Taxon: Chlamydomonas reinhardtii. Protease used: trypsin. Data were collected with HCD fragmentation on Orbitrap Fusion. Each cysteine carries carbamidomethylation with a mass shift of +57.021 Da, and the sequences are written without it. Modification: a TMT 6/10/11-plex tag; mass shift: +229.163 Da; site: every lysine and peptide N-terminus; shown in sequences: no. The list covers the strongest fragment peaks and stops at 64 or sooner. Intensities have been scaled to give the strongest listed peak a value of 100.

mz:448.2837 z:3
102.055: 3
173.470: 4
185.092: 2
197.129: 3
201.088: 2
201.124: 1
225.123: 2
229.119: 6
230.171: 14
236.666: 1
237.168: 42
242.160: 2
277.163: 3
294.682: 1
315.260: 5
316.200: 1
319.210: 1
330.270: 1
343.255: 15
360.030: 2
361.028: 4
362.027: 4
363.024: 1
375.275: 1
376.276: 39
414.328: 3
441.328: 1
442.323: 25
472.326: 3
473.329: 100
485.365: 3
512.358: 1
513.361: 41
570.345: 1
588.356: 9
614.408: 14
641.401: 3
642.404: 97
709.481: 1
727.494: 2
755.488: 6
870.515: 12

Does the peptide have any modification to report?
No, none.

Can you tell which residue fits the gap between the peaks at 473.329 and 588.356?
Subtraction gives 115.027, which matches the residue mass of aspartate (D) (115.027).

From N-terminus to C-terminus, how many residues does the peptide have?
It has 8 residues.

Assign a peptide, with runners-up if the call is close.
LVAEIDPK (prob. 0.99)

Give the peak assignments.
{"376.276": "y1 +K", "473.329": "y2 +P", "237.168": "y2++", "588.356": "y3 +D", "294.682": "y3++", "343.255": "b1 +L", "442.323": "b2 +V", "513.361": "b3 +A", "642.404": "b4 +E", "755.488": "b5 +I", "870.515": "b6 +D", "570.345": "y3-H2O", "315.260": "a1", "414.328": "a2", "485.365": "a3", "614.408": "a4", "727.494": "a5", "201.088": "internal AE", "201.124": "internal ID-CO", "229.119": "internal ID", "102.055": "imm E", "230.171": "cleaved tag"}

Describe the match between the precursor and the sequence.
Theoretical m/z 448.2831; mass error +1.4 ppm.

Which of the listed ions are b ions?
b1, b2, b3, b4, b5 and b6.